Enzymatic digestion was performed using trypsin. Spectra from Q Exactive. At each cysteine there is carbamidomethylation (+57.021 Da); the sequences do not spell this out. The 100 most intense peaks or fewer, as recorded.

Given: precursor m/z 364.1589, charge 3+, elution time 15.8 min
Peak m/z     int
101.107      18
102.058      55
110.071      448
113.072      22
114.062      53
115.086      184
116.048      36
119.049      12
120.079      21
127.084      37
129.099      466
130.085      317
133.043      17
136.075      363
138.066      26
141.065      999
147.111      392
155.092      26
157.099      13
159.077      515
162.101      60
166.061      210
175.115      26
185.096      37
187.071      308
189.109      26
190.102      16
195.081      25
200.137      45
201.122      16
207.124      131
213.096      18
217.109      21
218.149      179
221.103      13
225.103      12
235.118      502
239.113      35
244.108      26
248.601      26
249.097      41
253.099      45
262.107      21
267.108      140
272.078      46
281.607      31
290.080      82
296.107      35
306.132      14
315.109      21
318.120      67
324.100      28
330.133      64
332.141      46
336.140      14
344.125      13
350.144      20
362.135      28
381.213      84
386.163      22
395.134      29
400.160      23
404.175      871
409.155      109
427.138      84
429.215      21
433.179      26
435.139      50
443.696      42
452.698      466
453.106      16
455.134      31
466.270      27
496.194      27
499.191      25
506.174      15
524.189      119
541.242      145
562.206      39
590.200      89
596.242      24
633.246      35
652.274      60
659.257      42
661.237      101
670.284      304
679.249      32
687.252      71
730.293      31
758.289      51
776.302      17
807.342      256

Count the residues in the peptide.
A total of 9 residues.

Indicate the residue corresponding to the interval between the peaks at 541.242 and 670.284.
Difference 129.042, in line with glutamate (E) (residue mass 129.043).

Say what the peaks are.
101.11 (imm. K), 110.07 (imm. H), 130.09 (y1-NH3), 133.04 (imm. C(cam)), 136.08 (imm. Y), 147.11 (y1), 159.08 (a2), 187.07 (b2), 200.14 (y2-H2O), 201.12 (y2-NH3), 207.12 (internal PH-CO), 218.15 (y2), 235.12 (internal PH), 239.11 (internal HE-CO), 249.10 (internal HE-H2O), 267.11 (internal HE), 290.08 (internal EC), 296.11 (internal CY-CO), 324.10 (internal CY), 350.14 (internal DPH), 381.21 (y3), 395.13 (internal CYA), 404.18 (y6(2+)), 427.14 (internal HEC), 443.70 (y7-H2O(2+)), 452.70 (y7(2+)), 524.19 (internal PHEC), 541.24 (y4), 590.20 (internal HECY), 652.27 (y5-H2O), 670.28 (y5), 687.25 (internal PHECY), 758.29 (internal PHECYA), 807.34 (y6)

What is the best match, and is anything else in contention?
{"ADPHECYAK": "99%"}